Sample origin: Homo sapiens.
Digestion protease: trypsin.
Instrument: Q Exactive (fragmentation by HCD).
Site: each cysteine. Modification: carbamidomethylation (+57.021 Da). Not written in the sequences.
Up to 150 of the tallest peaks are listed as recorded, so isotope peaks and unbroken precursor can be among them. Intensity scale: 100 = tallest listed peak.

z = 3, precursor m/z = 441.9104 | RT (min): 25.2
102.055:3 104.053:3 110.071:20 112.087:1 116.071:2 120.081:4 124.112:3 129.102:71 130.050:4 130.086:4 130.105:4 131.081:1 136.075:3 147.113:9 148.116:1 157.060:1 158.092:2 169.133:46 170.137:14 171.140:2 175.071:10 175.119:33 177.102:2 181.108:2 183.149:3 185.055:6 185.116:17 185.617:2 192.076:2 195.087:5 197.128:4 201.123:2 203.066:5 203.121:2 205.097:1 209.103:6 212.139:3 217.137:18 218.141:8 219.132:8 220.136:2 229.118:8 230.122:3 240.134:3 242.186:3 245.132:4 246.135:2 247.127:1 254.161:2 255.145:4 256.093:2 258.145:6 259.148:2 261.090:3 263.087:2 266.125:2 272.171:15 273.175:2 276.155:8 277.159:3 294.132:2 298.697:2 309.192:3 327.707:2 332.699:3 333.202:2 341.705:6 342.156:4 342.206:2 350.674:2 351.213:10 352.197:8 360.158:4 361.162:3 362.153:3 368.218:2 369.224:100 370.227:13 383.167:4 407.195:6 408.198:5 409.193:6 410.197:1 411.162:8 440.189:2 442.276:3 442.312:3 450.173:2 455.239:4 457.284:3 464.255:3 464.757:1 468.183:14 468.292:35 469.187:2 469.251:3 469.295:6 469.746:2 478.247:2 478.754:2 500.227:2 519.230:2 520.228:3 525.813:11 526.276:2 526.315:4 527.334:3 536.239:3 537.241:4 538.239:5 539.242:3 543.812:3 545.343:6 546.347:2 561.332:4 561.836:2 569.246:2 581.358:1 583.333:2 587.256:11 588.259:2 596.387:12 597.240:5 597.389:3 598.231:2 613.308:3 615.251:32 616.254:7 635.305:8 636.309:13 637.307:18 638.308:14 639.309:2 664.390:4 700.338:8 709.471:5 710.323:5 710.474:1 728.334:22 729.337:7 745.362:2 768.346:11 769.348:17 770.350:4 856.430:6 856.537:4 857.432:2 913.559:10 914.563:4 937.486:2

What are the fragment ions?
175.12 y1
272.17 y2
369.22 y3
185.12 y3 2+
468.29 y4
596.39 y5
298.70 y5 2+
709.47 y6
856.54 y7
913.56 y8
457.28 y8 2+
525.81 y9 2+
561.33 y10 2+
203.07 b2
411.16 b4
468.18 b5
615.25 b6
728.33 b7
856.43 b8
158.09 y1-NH3
254.16 y2-H2O
255.15 y2-NH3
351.21 y3-H2O
352.20 y3-NH3
185.06 b2-H2O
256.09 b3-H2O
450.17 b5-H2O
597.24 b6-H2O
710.32 b7-H2O
937.49 b9-H2O
469.25 b9-H2O 2+
175.07 a2
383.17 a4
440.19 a5
587.26 a6
700.34 a7
169.13 internal VP-CO
177.10 internal GF-CO
181.11 internal AH-CO
195.09 internal HG
197.13 internal VP
205.10 internal GF
209.10 internal AH
242.19 internal LK
266.13 internal AHG
342.16 internal HGF
455.24 internal HGFL
110.07 Imm-H
112.09 Imm-R-NH3
120.08 Imm-F
170.14 internal VP-CO iso1
171.14 internal VP-CO iso2
185.62 y3 2+ iso1
273.18 y2 iso1
370.23 y3 iso1
469.19 b5 iso1
469.30 y4 iso1
526.32 y9 2+ iso1
561.84 y10 2+ iso1
588.26 a6 iso1
597.39 y5 iso1
616.25 b6 iso1
710.47 y6 iso1
729.34 b7 iso1
857.43 b8 iso1
914.56 y8 iso1

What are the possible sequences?
DSAHGFLKVPPR (99%)

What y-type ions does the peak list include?
y1, y2, y3, y4, y5, y6, y7, y8, y9 and y10.